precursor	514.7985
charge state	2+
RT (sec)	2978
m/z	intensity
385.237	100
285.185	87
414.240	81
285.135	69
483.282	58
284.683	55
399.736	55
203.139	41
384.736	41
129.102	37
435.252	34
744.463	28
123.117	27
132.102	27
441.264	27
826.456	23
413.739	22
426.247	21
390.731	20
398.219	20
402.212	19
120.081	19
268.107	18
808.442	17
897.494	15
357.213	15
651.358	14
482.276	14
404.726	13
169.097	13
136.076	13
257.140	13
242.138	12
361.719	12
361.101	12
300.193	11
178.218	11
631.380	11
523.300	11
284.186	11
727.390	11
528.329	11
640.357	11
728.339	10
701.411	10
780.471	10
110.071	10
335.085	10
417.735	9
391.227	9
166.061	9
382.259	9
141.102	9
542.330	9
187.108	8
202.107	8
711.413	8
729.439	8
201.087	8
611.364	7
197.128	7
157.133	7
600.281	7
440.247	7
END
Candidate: FHIKNSVAL
Estimated confidence: high, 99%
PTMs: none
Molecular formula: C48H77N13O12
Calculated monoisotopic mass: 1027.5815 Da
Precursor error: +1.0 ppm
Intensity explained: 27%
Cleavages seen: 7 of 8
Protein: Adhesion G protein-coupled receptor A2 (ADGRA2, Q96PE1)
Species: Homo sapiens
Neutral mass: 1027.582 Da
Order not shown by the fragments: K4-N5
Interpreted peaks: imm. H 110.071, imm. F 120.081, y1 132.102, y2 203.139, a2 257.140, b2 285.135, b3 398.219, b7-18^2 404.726, b8-18^2 440.247, y8^2 441.264, y6 631.380, b5 640.357, b6 727.390, y7 744.463, b7-18 808.442, b7 826.456, b8 897.494

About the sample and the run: organism=Homo sapiens. No protease digestion was performed before the peptides were measured. Acquisition: HCD on Orbitrap Fusion Lumos.